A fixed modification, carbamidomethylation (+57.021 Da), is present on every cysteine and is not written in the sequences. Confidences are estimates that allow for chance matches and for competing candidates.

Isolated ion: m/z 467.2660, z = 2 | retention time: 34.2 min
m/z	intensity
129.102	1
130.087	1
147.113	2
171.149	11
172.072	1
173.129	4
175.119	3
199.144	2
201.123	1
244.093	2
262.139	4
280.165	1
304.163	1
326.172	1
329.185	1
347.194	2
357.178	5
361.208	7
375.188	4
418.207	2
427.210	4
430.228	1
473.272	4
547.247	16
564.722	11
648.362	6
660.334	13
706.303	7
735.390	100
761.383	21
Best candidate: VVSSSIVDK
Confidence in the match: near certain
Modifications: none | Elemental formula: C40H72N10O15 | Theoretical neutral mass: 932.5179 Da | Precursor error: -0.4 ppm | Intensity explained: 60% | Backbone bonds with an ion: 5 of 8 | Source protein: 26S proteasome regulatory subunit 10B (PSMC6, P62333) | Position in protein: 198-206 | Neutral mass: 932.517 Da | Order not fixed by the main ion series: S4-I6
Interpreted peaks:
129.102	1	y1-H2O
130.087	1	y1-NH3
147.113	2	y1
171.149	11	a2
172.072	1	?
173.129	4	internal SI-CO
175.119	3	?
199.144	2	b2
201.123	1	internal SI
244.093	2	?
262.139	4	y2
280.165	1	?
304.163	1	?
326.172	1	?
329.185	1	?
347.194	2	?
357.178	5	?
361.208	7	y3
375.188	4	internal SSSI
418.207	2	?
427.210	4	?
430.228	1	?
473.272	4	?
547.247	16	?
564.722	11	?
648.362	6	y6
660.334	13	?
706.303	7	?
735.390	100	y7
761.383	21	?

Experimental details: Species of origin: Homo sapiens. Conditions of this sample: clinical group: ovarian cancer metastasis; extract: ECM enrichment, urea solubilization, trypsin digest. Peptides were produced with trypsin as the protease. The peptides were measured on Q Exactive.